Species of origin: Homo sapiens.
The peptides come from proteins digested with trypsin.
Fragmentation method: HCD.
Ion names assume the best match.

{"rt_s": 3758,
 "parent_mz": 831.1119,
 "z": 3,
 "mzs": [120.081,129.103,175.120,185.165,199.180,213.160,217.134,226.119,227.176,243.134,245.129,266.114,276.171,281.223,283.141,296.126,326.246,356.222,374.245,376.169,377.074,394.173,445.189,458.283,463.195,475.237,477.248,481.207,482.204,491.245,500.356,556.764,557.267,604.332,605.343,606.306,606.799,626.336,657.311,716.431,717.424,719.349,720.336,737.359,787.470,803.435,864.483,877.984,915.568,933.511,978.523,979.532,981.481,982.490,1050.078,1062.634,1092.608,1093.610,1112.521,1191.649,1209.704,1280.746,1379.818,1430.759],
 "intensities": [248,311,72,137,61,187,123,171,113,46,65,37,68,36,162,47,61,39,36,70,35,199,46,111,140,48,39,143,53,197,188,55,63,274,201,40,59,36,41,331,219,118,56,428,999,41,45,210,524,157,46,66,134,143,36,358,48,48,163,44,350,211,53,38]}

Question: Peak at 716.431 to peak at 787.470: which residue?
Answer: The spacing comes out at 71.039. That corresponds to alanine (A), residue mass 71.037.

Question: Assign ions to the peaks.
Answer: Imm-F (120.081); y1 (175.120); int(VL-CO) (185.165); int(LL-CO) (199.180); int(VL) (213.160); int(PF-CO) (217.134); int(PQ) (226.119); int(LL) (227.176); int(PF) (245.129); b3 (266.114); int(FK) (276.171); int(GPQ) (283.141); int(VLL) (326.246); int(PFM) (376.169); b4 (394.173); y8(2+) (458.283); b5-H2O (463.195); int(PFMV) (475.237); b5 (481.207); b9(2+) (491.245); y4 (500.356); b10(2+) (556.764); b10(2+) M+1 (557.267); y6 (716.431); b7-H2O (719.349); b7-NH3 (720.336); b7 (737.359); y7 (787.470); y15(2+) (877.984); y8 (915.568); y16-NH3(2+) (933.511); b9 (981.481); b9 M+1 (982.490); y9 (1062.634); b10 (1112.521); y10 (1209.704); y11 (1280.746); y12 (1379.818)

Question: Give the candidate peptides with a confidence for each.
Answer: [-17.0265]-QGPQSKQPFMVAFFKASEVLLR (confident, 99%)

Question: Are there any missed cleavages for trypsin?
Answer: Yes; the enzyme missed 2, after K6 and K15.

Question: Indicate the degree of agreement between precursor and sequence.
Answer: Taking 831.1104 as the calculated m/z, the error equals +1.8 ppm.